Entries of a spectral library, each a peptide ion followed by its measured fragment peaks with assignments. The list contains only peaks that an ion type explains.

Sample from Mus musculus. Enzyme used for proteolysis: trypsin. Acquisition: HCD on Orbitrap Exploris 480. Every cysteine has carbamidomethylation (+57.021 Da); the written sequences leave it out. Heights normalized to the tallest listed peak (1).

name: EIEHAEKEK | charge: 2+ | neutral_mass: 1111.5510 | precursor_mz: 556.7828
    m/z (Th)    intensity          Ion
      110.07         0.48   immonium H
      129.10         0.81       y1-H2O
      130.09         0.33       y1-NH3
      147.11         0.44           y1
      209.10         0.10  internal HA
      215.14         1.00           a2
      225.12         0.10       b2-H2O
      243.13         0.18           b2
      249.10         0.10 internal EH-H2O
      258.14         0.23       y2-H2O
      267.11         0.14  internal EH
      276.15         0.18           y2
      320.13         0.09 internal EHA-H2O
      338.15         0.14 internal EHA
      362.19         0.10    y6-H2O^2+
      371.20         0.33        y6^2+
      404.25         0.17           y3
      426.71         0.27    y7-H2O^2+
      435.72         0.19        y7^2+
      458.22         0.10 internal AEKE
      466.24         0.10 internal HAEK
      467.18         0.09 internal EHAE
      474.72         0.07    b8-H2O^2+
      491.22         0.25       b4-H2O
      492.26         0.13        y8^2+
      509.23         0.11           b4
      515.28         0.08       y4-H2O
      533.29         0.18           y4
      547.78         0.78 parent-H2O^2+
      562.26         0.17       b5-H2O
      580.27         0.14           b5
      586.32         0.06       y5-H2O
      604.33         0.49           y5
      691.30         0.22       b6-H2O
      709.31         0.14           b6
      723.38         0.06       y6-H2O
      741.39         0.44           y6
      819.40         0.10       b7-H2O
      837.41         0.07           b7
      852.42         0.14       y7-H2O
      870.43         0.45           y7
      948.44         0.16       b8-H2O
      966.45         0.12           b8
Conf.: confident, 99%

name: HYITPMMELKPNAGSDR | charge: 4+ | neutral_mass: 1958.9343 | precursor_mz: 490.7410
    m/z (Th)    intensity          Ion
      110.07         0.26   immonium H
      129.07         0.06  internal AG
      136.08         0.13   immonium Y
      175.12         0.27           y1
      197.13         0.05 internal IT-H2O
      215.14         0.10  internal IT
      233.10         0.08 internal ME-CO
      235.09         0.05 internal MM-CO
      242.19         0.10  internal LK
      243.13         0.04  internal EL
      261.09         0.19  internal ME
      263.09         0.05  internal MM
      273.13         0.12           a2
      301.13         0.23           b2
      358.67         0.08        y7^2+
      392.13         0.04 internal MME
      396.20         0.12       b3-H2O
      414.21         0.13           b3
      422.72         0.10        y8^2+
      434.20         0.08           y4
      479.26         0.05        y9^2+
      497.25         0.36       b4-H2O
      505.23         0.06           y5
      515.26         0.37           b4
      534.78         0.07   y10-H2O^2+
      609.30         0.10       y11^2+
      619.28         0.07           y6
      699.31         0.06       y7-NH3
      716.33         1.00           y7
      743.35         0.08           b6
      844.42         0.09           y8
      957.52         0.06           y9
Conf.: confident, 99%

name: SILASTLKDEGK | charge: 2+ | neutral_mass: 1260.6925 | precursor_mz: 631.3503
    m/z (Th)    intensity          Ion
      129.10         0.35       y1-H2O
      147.11         0.12           y1
      173.13         1.00           a2
      201.12         0.72           b2
      204.13         0.14           y2
      314.21         0.24           b3
      315.17         0.08       y3-H2O
      333.18         0.10           y3
      439.24         0.09        y8^2+
      448.20         0.15           y4
      474.75         0.11        y9^2+
      531.30         0.18       y10^2+
      576.30         0.20           y5
      689.38         0.17           y6
      790.43         0.15           y7
      859.45         0.05       y8-H2O
      877.46         0.43           y8
      930.50         0.08       y9-H2O
      948.50         0.45           y9
     1043.57         0.05      y10-H2O
     1061.58         0.34          y10
Conf.: confident, 99%